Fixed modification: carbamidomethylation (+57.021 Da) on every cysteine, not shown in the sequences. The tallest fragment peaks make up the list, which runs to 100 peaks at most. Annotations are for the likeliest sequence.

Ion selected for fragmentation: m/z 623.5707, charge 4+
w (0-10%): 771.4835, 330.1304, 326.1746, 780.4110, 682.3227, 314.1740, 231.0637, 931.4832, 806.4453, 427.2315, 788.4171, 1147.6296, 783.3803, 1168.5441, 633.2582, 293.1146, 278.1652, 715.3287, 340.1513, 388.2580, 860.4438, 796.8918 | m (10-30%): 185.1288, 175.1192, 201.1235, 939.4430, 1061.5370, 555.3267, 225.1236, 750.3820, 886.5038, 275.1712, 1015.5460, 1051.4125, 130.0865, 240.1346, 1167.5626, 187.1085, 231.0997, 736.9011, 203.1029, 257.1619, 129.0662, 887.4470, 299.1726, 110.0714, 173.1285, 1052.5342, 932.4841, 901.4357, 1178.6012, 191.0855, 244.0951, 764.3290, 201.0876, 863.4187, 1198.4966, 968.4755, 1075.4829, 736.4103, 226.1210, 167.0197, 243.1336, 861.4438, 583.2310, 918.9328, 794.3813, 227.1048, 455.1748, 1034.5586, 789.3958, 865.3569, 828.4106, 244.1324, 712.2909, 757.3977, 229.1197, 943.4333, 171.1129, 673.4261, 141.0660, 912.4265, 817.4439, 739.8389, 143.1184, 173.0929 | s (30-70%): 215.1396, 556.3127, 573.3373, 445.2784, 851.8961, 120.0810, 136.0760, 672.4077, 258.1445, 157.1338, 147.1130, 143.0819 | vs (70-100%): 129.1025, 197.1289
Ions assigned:
147.11 y1 +K
275.17 y2 +Q
388.26 y3 +L
445.28 y4 +G
573.34 y5 +Q
672.41 y6 +V
771.48 y7 +V
886.50 y8 +D
1015.55 y9 +E
1178.60 y10 +Y
817.44 y14^2
750.38 y19^3
243.13 b2 +EL
129.10 y1-H2O
130.09 y1-NH3
257.16 y2-H2O
258.14 y2-NH3
556.31 y5-NH3
225.12 b2-H2O
340.15 b3-H2O
455.17 b4-H2O
583.23 b5-H2O
712.29 b6-H2O
939.44 b8-H2O
1052.53 b9-H2O
1167.56 b10-H2O
1168.54 b10-NH3
794.38 b13-H2O^2
851.90 b14-H2O^2
901.44 b15-H2O^2
215.14 a2
299.17 int(QGL)
314.17 int(DVV)
427.23 int(QGLQ)
136.08 immonium Y
Proposed sequence: ELDDQEKVLDKYEDVVQGLQK
Estimated probability: 0.99
Mods: none; Molecular formula: C108H175N27O40; Precursor mass error: +1.9 ppm; Explained intensity: 48%; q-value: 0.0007; Observed mass: 2490.254 Da; Stretches of unproven order: E1-L2, D3-K7, V8-K11

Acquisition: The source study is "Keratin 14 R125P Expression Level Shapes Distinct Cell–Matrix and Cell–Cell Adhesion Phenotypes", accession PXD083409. Sample origin: Homo sapiens. Conditions of this sample: material: integrin adhesion complexes from keratinocytes; time: 72 h culture; extract: DTBP-crosslinked integrin adhesion complex isolation, in-gel trypsin digestion. enzyme=trypsin. Note that the instrument was Q Exactive HF.